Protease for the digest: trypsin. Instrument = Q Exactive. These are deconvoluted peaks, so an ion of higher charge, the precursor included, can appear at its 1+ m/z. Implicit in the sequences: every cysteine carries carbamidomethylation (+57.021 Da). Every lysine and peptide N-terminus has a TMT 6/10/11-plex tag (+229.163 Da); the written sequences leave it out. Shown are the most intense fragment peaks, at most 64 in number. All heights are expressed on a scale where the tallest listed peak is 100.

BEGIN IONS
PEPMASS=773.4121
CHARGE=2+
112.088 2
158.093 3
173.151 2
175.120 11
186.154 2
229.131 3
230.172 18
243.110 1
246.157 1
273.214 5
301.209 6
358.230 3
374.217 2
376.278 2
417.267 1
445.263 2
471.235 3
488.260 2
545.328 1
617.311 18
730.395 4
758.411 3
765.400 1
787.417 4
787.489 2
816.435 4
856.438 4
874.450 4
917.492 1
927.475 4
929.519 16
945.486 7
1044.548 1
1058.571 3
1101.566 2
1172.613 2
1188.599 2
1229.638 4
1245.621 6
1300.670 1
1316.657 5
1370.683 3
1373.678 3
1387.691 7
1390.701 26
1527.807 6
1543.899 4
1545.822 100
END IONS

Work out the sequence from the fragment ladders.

Given a precursor m/z of 773.4121 and a charge of 2+, the neutral mass equals 1544.810 Da.

y-ion series, C-terminus onward, starting at 19.018 (water plus a proton):
y1 175.120: +156.102 = R
y2 246.157: +71.037 = A
y(n) 374.217: +128.060 = tentatively Q, or A + G, order unknown
y(n) 488.260: +114.043 = N
y(n) 816.435: +328.175 = an unresolved gap
y(n) 929.519: +113.084 = L/I
y(n) 1044.548: +115.029 = D
y(n) 1101.566: +57.018 = G
y(n) 1188.599: +87.033 = S
y(n) 1245.621: +57.022 = G
From the end of the y ladder to the whole peptide (MH+): 300.20 = A with the terminal +229.16

Series: b; read from: N-terminus; start: a proton (1.007):
b1 301.209: +300.202 = A with the terminal +229.16
b2 358.230: +57.021 = G
b3 445.263: +87.033 = S
b5 617.311: +172.048 = tentatively D + G, order unknown
b6 730.395: +113.084 = L/I
b7 787.417: +57.022 = G
b8 874.450: +87.033 = S
b9 945.486: +71.036 = A
b10 1058.571: +113.085 = L/I
b11 1172.613: +114.042 = N
b12 1229.638: +57.025 = G
b13 1300.670: +71.032 = A
From the final b ion to the full peptide (MH+, water subtracted): 227.14 = tentatively A + R, or L/I + N, or Q + V, order unknown

The matching sequence is AGSGDIGSAINGAAR, which has a calculated mass of 1544.811 Da. The mass differences alone cannot distinguish L from I.

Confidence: confident
Peak annotations: imm. R-17 at 112.088, y1-17 at 158.093, y1 at 175.120, y2-17 at 229.131, whole tag at 230.172, int. NGA at 243.110, y2 at 246.157, a1 at 273.214, b1 at 301.209, b2 at 358.230, y4 at 374.217, a3 at 417.267, b3 at 445.263, y5-17 at 471.235, y5 at 488.260, b5 at 617.311, b6 at 730.395, b7 at 787.417, y9 at 816.435, b8-18 at 856.438, b8 at 874.450, a9 at 917.492, b9-18 at 927.475, y10 at 929.519, b9 at 945.486, y11 at 1044.548, b10 at 1058.571, y12 at 1101.566, b11 at 1172.613, y13 at 1188.599, b12 at 1229.638, y14 at 1245.621, b13 at 1300.670, precursor at 1545.822